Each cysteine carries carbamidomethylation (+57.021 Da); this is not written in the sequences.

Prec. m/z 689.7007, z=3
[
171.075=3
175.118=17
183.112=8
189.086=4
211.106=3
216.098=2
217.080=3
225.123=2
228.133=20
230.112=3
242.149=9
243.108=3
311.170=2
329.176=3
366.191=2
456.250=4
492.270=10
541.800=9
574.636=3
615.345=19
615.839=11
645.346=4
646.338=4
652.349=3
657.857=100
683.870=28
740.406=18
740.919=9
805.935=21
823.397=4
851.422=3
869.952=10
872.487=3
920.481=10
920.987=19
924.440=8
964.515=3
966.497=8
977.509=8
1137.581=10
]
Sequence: LNTQMIHFVPRDNVVQR [99%]
Formula: C90H147N29O25S | Calculated monoisotopic mass: 2066.0844 Da | Matched intensity: 51% | Cleavages seen: 10 of 16 | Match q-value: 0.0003 | Neutral mass: 2066.080 Da | Residues whose order the peaks leave open: H7-F8, P10-D12, N13-Q16
Fragment annotation:
[
171.075=3 "?"
175.118=17 "y1"
183.112=8 "?"
189.086=4 "?"
211.106=3 "b2-NH3"
216.098=2 "int NT"
217.080=3 "?"
225.123=2 "?"
228.133=20 "b2"
230.112=3 "int TQ"
242.149=9 "?"
243.108=3 "?"
311.170=2 "b3-H2O"
329.176=3 "b3"
366.191=2 "?"
456.250=4 "?"
492.270=10 "y8²⁺"
541.800=9 "y9²⁺"
574.636=3 "?"
615.345=19 "y5"
615.839=11 "?"
645.346=4 "?"
646.338=4 "?"
652.349=3 "?"
657.857=100 "?"
683.870=28 "y11²⁺"
740.406=18 "y12²⁺"
740.919=9 "?"
805.935=21 "y13²⁺"
823.397=4 "?"
851.422=3 "?"
869.952=10 "y14²⁺"
872.487=3 "?"
920.481=10 "y15²⁺"
920.987=19 "y15²⁺ 13C"
924.440=8 "?"
964.515=3 "?"
966.497=8 "y8-NH3"
977.509=8 "y16²⁺"
1137.581=10 "?"
]

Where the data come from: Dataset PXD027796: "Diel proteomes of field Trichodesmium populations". Conditions of this sample: organism: Trichodesmium; material: colonies of mixed morphology; setting: open ocean surface, subtropical Atlantic; extract: SDS protein extract, tryptic digest. Digestion enzyme: trypsin. The instrument in this experiment was Q Exactive HF.